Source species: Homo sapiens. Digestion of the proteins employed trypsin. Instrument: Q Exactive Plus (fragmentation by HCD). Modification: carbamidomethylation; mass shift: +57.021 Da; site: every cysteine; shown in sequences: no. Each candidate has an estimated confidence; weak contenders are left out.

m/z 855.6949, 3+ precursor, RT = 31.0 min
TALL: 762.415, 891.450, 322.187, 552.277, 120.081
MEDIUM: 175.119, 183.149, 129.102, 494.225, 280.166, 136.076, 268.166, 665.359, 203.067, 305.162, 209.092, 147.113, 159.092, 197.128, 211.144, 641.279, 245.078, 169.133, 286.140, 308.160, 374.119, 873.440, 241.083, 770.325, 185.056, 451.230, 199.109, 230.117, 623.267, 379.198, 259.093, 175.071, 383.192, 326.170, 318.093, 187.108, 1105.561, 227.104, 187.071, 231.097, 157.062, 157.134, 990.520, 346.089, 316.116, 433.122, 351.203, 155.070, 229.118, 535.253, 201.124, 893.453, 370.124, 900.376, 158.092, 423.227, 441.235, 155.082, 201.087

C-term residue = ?
Arginine, symbol R.

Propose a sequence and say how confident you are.
EPVADEEEEDSDDDVEPITEFR (0.99)

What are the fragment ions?
mz,ion
762.42,y6
891.45,y7
322.19,y2
552.28,y4
120.08,immonium F
175.12,y1
183.15,internal PI-CO
494.23,b5-H2O
268.17,internal PVA
665.36,y5
203.07,internal DS
305.16,y2-NH3
209.09,b2-H2O
197.13,internal PV
211.14,internal PI
641.28,b6
245.08,internal DE
169.13,internal PV-CO
286.14,internal VAD
308.16,b3-H2O
374.12,internal DEE
873.44,y7-H2O
241.08,internal EE-H2O
770.33,b7
185.06,internal DS-H2O
451.23,y3
199.11,a2
623.27,b6-H2O
379.20,b4-H2O
259.09,internal EE
175.07,internal DS-CO
383.19,internal PVAD
326.17,b3
318.09,internal DSD
1105.56,y9
227.10,b2
187.07,internal AD
231.10,internal TE
990.52,y8
346.09,internal DDD
316.12,internal ADE
433.12,internal DSDD
229.12,internal VE
535.25,y4-NH3
201.12,internal VE-CO
158.09,y1-NH3
441.24,internal EPIT